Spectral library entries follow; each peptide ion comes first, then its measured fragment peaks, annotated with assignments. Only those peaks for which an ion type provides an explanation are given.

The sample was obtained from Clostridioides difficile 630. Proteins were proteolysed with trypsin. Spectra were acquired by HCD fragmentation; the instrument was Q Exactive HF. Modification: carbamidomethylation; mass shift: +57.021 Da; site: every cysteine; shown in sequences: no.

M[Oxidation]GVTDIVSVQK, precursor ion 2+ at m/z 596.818
101.072	81	imm(Q)
129.103	849	y1-H2O
130.086	466	y1-NH3
147.113	773	y1
177.070	206	a2
205.064	749	b2
240.135	418	b3-CH4SO
257.160	127	y2-H2O
258.146	276	y2-NH3
272.160	167	y5-NH3++
275.171	231	y2
276.137	182	a3
304.132	782	b3
330.169	84	int TDI
357.213	132	y3-NH3
374.240	263	y3
386.216	89	y7-NH3++
461.273	434	y4
560.342	283	y5
788.453	240	y7
791.396	217	a8
819.401	608	b8
889.498	999	y8
988.569	143	y9
1045.588	154	y10
Certainty: 0.99